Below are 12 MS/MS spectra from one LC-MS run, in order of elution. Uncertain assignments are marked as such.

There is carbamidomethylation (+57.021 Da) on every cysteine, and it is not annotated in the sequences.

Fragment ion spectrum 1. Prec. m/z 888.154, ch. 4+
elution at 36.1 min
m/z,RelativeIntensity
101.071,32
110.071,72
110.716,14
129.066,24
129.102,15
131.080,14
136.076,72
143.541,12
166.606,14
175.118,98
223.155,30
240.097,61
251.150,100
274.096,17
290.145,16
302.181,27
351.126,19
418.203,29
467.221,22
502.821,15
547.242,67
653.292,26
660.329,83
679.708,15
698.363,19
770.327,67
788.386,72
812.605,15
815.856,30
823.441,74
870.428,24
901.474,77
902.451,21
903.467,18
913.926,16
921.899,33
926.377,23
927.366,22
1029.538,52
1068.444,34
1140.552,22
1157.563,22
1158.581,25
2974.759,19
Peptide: HLTDGESADSPSGHPAAPDYEQQQQLQLEQDR isolated at M+2 (0.70) or HLTDGESADSPSGHPAAPDYEQQQ(deam)QLQLEQDR isolated at M+1 (0.10)
Fragment annotation under the best match: 101.07 is immonium Q, 110.07 is immonium H, 136.08 is immonium Y, 175.12 is y1+, 223.16 is a2+, 251.15 is b2+, 290.15 is y2+, 418.20 is y3+, 467.22 is b4+, 547.24 is y4+, 653.29 is b6+, 660.33 is y5+, 698.36 is y11-H2O++, 788.39 is y6+, 815.86 is b17++, 901.47 is y7+, 921.90 is b19++, 926.38 is b9+, 1029.54 is y8+, 1140.55 is y9-NH3+

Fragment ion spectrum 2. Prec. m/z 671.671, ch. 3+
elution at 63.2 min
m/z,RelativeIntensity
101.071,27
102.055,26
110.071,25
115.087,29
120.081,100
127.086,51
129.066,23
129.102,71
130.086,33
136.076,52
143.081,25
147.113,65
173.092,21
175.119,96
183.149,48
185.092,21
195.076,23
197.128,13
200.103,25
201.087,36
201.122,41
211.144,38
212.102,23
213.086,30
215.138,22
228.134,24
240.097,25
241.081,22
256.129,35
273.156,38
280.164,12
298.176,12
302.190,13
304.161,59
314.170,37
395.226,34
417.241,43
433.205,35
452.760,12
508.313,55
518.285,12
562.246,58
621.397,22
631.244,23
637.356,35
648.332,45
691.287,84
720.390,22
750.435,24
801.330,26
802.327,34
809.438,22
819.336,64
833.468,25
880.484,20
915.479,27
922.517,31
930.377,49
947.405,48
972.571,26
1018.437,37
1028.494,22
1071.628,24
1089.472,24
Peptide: LPPSLLETAAAQQEEEER isolated at M+2 (0.99)
Mods: none; Monoisotopic mass: 2009.9906 Da
Fragment annotation: 101.07 is immonium Q, 102.06 is immonium E, 115.09 is internal-AA-CO, 143.08 is internal-AA, 173.09 is internal-TA, 175.12 is y1+, 183.15 is a2+, 185.09 is internal-PS, 200.10 is internal-AQ, 201.12 is internal-SL, 211.14 is b2+, 280.16 is internal-PSL-H2O, 298.18 is internal-PSL, 304.16 is y2+, 395.23 is b4+, 433.21 is y3+, 508.31 is b5+, 562.25 is y4+, 621.40 is b6+, 637.36 is internal-PPSLLE, 691.29 is y5+, 750.44 is b7+, 801.33 is y6-H2O+, 802.33 is y6-NH3+, 819.34 is y6+, 833.47 is b8-H2O+, 922.52 is b9+, 930.38 is y7-NH3+, 947.41 is y7+, 1018.44 is y8+, 1089.47 is y9+

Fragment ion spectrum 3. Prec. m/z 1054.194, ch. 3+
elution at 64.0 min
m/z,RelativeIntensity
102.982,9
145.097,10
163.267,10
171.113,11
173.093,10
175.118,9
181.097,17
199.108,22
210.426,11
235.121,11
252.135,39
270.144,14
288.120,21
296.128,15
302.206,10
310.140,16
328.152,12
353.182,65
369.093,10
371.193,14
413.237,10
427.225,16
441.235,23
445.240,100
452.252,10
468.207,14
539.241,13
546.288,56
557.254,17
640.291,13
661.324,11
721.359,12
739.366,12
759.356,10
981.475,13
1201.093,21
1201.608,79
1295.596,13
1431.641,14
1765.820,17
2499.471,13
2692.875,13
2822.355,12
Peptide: TADPTATVPTELPVPHVHAAEGSFADTPNSK isolated at M+3 (0.90)
Mods: none; Monoisotopic mass: 3156.5364 Da
Fragment annotation: 145.10 is a2+, 173.09 is b2+, 252.14 is internal-PTA-H2O, 270.14 is internal-PTA, 288.12 is b3+, 310.14 is internal-PTE-H2O, 328.15 is internal-PTE, 371.19 is internal-PTAT, 427.23 is y4-H2O+, 441.24 is internal-PTEL, 445.24 is y4+, 468.21 is b5-H2O+, 539.24 is b6-H2O+, 546.29 is y5+, 557.25 is b6+, 640.29 is b7-H2O+, 661.32 is y6+, 739.37 is b8-H2O+, 1201.09 is y23++, 1431.64 is y14+

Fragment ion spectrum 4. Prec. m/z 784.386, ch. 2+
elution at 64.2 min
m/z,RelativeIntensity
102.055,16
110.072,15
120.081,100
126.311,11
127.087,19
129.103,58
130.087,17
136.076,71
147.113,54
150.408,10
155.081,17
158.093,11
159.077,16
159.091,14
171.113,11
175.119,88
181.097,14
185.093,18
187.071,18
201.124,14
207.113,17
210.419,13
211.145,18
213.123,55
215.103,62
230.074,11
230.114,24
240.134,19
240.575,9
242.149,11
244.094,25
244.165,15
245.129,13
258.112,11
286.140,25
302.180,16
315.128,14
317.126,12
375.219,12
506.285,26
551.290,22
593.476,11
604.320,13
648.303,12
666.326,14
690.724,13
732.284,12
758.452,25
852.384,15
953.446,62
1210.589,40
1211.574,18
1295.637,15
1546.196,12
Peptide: VDAAGSLTWDNVYR isolated at M+1 (0.99)
Mods: none; Monoisotopic mass: 1565.7474 Da
Fragment annotation: 136.08 is immonium Y, 158.09 is y1-NH3+, 159.09 is immonium W, 175.12 is y1+, 215.10 is b2+, 286.14 is b3+, 315.13 is internal-DAAG, 551.29 is y4+, 648.30 is y5-H2O+, 666.33 is y5+, 953.45 is y7+, 1210.59 is y10+, 1211.57 is b12-H2O+

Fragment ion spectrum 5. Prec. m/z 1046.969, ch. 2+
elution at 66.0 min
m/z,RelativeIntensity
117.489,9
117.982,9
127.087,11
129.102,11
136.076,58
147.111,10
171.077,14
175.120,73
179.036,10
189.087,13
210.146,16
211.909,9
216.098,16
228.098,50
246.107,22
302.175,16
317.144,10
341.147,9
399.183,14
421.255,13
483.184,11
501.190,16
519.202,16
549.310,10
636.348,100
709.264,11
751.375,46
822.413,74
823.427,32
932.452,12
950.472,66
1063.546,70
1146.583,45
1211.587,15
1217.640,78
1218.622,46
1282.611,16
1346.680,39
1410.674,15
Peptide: TSGASDYEAM(ox)LQADSQFVR isolated at M+1 (0.99)
Mods: oxidation on M10; Monoisotopic mass: 2090.9215 Da
Fragment annotation: 136.08 is immonium Y, 171.08 is b2-H2O+, 175.12 is y1+, 189.09 is b2+, 216.10 is internal-SQ, 228.10 is b3-H2O+, 246.11 is b3+, 317.14 is b4+, 421.26 is y3+, 501.19 is b6-H2O+, 519.20 is b6+, 549.31 is y4+, 636.35 is y5+, 751.38 is y6+, 822.41 is y7+, 932.45 is y8-H2O+, 950.47 is y8+, 1063.55 is y9+, 1146.58 is y10-CH4SO+, 1410.67 is y12+

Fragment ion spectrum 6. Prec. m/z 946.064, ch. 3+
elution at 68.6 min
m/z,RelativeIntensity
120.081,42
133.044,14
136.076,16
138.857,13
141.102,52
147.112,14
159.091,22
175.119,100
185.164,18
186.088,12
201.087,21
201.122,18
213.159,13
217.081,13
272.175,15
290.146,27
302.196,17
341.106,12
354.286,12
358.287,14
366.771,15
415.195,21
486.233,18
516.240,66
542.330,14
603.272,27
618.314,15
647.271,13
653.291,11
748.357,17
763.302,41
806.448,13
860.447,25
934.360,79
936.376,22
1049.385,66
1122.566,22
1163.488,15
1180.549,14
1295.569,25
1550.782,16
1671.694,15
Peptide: LWDAISHEVEDTCDIDGNCSPEDR isolated at M+3 (0.99)
Mods: only the fixed ones; Monoisotopic mass: 2832.1603 Da
Fragment annotation: 133.04 is immonium C(cam), 159.09 is immonium W, 175.12 is y1+, 201.12 is internal-IS, 217.08 is internal-DT, 272.18 is a2+, 290.15 is y2+, 415.20 is b3+, 486.23 is b4+, 516.24 is y4+, 603.27 is y5+, 763.30 is y6+, 934.36 is y8+, 1049.39 is y9+, 1180.55 is b10+, 1295.57 is b11+, 1671.69 is b14+

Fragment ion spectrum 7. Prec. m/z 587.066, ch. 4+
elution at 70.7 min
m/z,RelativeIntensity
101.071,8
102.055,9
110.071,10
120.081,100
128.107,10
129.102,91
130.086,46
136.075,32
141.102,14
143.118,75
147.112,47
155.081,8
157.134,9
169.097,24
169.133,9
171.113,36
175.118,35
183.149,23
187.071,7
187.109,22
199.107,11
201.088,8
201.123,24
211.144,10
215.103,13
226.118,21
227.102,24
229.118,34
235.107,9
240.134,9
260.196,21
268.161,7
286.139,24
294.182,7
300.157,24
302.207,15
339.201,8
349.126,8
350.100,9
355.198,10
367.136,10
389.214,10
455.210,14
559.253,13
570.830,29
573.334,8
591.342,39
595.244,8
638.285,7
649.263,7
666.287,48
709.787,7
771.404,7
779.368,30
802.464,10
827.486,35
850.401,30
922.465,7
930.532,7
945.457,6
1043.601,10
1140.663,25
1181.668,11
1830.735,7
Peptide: NDHIDALAVDVPEKPEEVILK isolated at M+1 (0.90)
Mods: none; Monoisotopic mass: 2343.2322 Da
Fragment annotation: 102.06 is immonium E, 110.07 is immonium H, 129.10 is y1-H2O+, 130.09 is y1-NH3+, 147.11 is y1+, 260.20 is y2+, 286.14 is internal-AVD, 300.16 is internal-IDA, 349.13 is b3-H2O+, 355.20 is internal-PEK, 367.14 is b3+, 455.21 is internal-PEEV, 591.34 is y10++, 595.24 is b5+, 638.29 is a6+, 649.26 is b6-NH3+, 666.29 is b6+, 779.37 is b7+, 827.49 is y7+, 850.40 is b8+, 1181.67 is y10+

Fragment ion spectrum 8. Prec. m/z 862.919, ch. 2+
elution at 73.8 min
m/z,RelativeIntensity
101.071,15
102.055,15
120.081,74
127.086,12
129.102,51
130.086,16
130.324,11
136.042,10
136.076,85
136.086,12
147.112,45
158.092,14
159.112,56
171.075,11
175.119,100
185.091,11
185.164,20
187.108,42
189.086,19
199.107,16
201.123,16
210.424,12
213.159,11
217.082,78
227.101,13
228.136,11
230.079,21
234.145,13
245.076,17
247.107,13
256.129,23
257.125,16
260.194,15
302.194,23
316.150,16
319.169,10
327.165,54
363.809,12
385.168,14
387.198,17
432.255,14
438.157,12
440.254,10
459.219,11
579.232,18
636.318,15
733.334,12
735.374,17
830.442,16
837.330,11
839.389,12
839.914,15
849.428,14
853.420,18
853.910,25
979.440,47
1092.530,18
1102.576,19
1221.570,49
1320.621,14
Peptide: SVSEVEIDEVLTSCR isolated at M+2 (0.99)
Mods: only the fixed ones; Monoisotopic mass: 1721.8142 Da
Fragment annotation: 102.06 is immonium E, 158.09 is y1-NH3+, 159.11 is a2+, 175.12 is y1+, 187.11 is b2+, 256.13 is b3-H2O+, 316.15 is internal-VSE, 385.17 is b4-H2O+, 636.32 is y5+, 735.37 is y6+, 979.44 is y8+, 1092.53 is y9+, 1221.57 is y10+, 1320.62 is y11+

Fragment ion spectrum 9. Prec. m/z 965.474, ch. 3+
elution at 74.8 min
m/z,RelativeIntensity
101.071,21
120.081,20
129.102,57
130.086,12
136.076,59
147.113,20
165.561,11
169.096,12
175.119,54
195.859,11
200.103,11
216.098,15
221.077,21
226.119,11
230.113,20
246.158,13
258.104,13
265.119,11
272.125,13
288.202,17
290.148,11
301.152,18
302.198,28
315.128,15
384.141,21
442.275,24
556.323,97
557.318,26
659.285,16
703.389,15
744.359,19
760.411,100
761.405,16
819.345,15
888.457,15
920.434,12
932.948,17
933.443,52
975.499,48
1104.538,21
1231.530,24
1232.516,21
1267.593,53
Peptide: TNSEQVQAQAVATQAVYESQGFPAAAAR isolated at M+1 (0.85)
Mods: none; Monoisotopic mass: 2892.4002 Da
Fragment annotation: 101.07 is immonium Q, 120.08 is immonium F, 136.08 is immonium Y, 169.10 is internal-PA, 175.12 is y1+, 200.10 is internal-QA, 216.10 is b2+, 230.11 is internal-TQ, 246.16 is y2+, 301.15 is internal-ATQ, 556.32 is y6+, 703.39 is y7+, 760.41 is y8+, 888.46 is y9+, 975.50 is y10+, 1104.54 is y11+, 1267.59 is y12+

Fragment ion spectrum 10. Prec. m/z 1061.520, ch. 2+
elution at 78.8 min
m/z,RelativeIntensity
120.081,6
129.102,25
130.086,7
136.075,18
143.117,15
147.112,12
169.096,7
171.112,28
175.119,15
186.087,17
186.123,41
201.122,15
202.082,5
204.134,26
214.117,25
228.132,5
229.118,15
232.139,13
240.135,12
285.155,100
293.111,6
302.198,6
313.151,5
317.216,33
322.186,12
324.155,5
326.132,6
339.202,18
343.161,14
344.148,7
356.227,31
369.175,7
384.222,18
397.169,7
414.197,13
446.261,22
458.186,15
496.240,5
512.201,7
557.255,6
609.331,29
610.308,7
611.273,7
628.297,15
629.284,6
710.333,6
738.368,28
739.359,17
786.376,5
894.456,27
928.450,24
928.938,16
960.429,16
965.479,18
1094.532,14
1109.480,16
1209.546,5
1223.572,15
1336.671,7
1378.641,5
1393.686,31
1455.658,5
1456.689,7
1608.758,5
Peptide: VANVEDVGLEEAGVEYELGK isolated at M+2 (0.99)
Mods: none; Monoisotopic mass: 2119.0321 Da
Fragment annotation: 129.10 is y1-H2O+, 130.09 is y1-NH3+, 136.08 is immonium Y, 143.12 is a2+, 147.11 is y1+, 171.11 is b2+, 186.09 is internal-AN, 186.12 is y2-H2O+, 201.12 is internal-VE-CO, 204.13 is y2+, 214.12 is internal-NV, 228.13 is internal-AGV, 229.12 is internal-VE, 285.16 is b3+, 293.11 is internal-EY, 317.22 is y3+, 343.16 is internal-NVE, 356.23 is a4+, 384.22 is b4+, 414.20 is internal-ANVE, 446.26 is y4+, 458.19 is internal-NVED, 496.24 is b5-NH3+, 609.33 is y5+, 611.27 is b6-NH3+, 628.30 is b6+, 710.33 is b7-NH3+, 738.37 is y6+, 894.46 is y8+, 965.48 is y9+, 1094.53 is y10+, 1209.55 is b12-NH3+, 1223.57 is y11+, 1336.67 is y12+, 1393.69 is y13+

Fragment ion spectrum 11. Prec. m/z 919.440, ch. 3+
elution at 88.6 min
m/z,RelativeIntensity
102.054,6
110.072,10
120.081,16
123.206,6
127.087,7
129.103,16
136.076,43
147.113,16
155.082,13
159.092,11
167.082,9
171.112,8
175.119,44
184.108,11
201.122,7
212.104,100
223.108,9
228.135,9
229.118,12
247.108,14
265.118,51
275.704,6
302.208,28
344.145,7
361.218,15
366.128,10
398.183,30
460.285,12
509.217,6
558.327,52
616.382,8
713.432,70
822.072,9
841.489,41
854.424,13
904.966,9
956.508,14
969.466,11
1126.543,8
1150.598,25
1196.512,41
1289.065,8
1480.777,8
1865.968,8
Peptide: EYPNWQETVESELGHDQPGVVSVR isolated at M+1 (0.95)
Mods: none; Monoisotopic mass: 2754.2885 Da
Fragment annotation: 102.05 is a1+, 110.07 is immonium H, 127.09 is internal-PG-CO, 136.08 is immonium Y, 155.08 is internal-PG, 159.09 is immonium W, 171.11 is internal-LG, 175.12 is y1+, 184.11 is internal-PN-CO, 201.12 is internal-TV, 212.10 is internal-PN, 229.12 is internal-VE, 265.12 is a2+, 361.22 is y3+, 398.18 is internal-PNW, 460.29 is y4+, 616.38 is y6+, 713.43 is y7+, 841.49 is y8+, 854.42 is y16++, 904.97 is y17++, 956.51 is y9+, 969.47 is y18++, 1126.54 is y20++, 1150.60 is y11+

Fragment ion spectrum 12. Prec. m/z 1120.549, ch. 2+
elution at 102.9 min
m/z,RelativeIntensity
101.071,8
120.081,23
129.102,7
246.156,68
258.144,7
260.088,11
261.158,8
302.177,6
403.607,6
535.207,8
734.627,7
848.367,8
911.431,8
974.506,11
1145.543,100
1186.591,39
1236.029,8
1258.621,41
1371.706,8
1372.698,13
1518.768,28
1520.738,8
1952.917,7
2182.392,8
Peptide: SGDFAGSVFLLPTVSAEEADAR isolated at M+1 (0.90)
Mods: none; Monoisotopic mass: 2238.0804 Da
Fragment annotation: 120.08 is immonium F, 246.16 is y2+, 258.14 is internal-VSA, 260.09 is b3+, 261.16 is internal-FL, 535.21 is b6+, 848.37 is y8+, 1145.54 is y11+, 1258.62 is y12+, 1371.71 is y13+, 1372.70 is y13+ isotope, 1518.77 is y14+

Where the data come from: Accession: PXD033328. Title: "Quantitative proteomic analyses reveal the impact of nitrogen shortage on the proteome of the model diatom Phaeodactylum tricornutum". Organism(s): Phaeodactylum tricornutum. The study provides a reference proteome of the model diatom Phaeodactylum tricornutum under nitrogen shortage. Cells were grown for 7 days in triplicate flasks in nitrogen-rich (10N10P) or nitrate-free (00N10P) artificial seawater medium, and proteomes were compared by label-free quantitative proteomics. The digestion used trypsin. Instrument: Q Exactive HF, HCD.